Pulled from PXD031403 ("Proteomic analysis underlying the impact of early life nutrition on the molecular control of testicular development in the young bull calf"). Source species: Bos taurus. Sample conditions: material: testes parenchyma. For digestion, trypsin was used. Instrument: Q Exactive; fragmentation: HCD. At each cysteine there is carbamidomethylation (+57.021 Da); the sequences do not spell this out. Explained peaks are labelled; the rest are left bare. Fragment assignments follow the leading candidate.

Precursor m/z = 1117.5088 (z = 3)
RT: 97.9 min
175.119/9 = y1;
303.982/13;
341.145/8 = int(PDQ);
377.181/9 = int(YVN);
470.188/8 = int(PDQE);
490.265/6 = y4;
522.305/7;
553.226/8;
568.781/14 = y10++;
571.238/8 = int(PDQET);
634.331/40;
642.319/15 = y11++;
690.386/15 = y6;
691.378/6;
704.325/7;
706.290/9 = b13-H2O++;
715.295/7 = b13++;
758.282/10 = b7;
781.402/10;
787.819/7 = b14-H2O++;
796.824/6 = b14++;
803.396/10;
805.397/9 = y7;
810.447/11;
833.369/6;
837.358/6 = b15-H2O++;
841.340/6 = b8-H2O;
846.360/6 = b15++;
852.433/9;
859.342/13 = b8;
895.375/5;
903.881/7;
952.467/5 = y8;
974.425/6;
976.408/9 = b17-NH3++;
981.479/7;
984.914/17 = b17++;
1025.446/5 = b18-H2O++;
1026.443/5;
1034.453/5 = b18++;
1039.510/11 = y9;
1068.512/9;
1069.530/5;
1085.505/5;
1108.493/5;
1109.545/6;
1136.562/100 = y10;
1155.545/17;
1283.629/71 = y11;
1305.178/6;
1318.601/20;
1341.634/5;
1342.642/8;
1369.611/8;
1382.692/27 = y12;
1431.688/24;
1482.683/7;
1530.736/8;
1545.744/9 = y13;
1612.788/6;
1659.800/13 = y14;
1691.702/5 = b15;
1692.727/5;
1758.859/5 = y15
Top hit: GMHEM[+15.9949]GVTPDQETYVNYVFPSFDSIESVR
Estimated probability: 0.60
Other possibilities: GM[+15.9949]HEMGVTPDQETYVNYVFPSFDSIESVR [0.40]
Localization is not certain.
Source protein: Leucine-rich PPR motif-containing protein, mitochondrial (LRPPRC, A0AAA9SR44) | Position in protein: 465-493 | Species: Bos taurus | Measured neutral mass: 3349.505 Da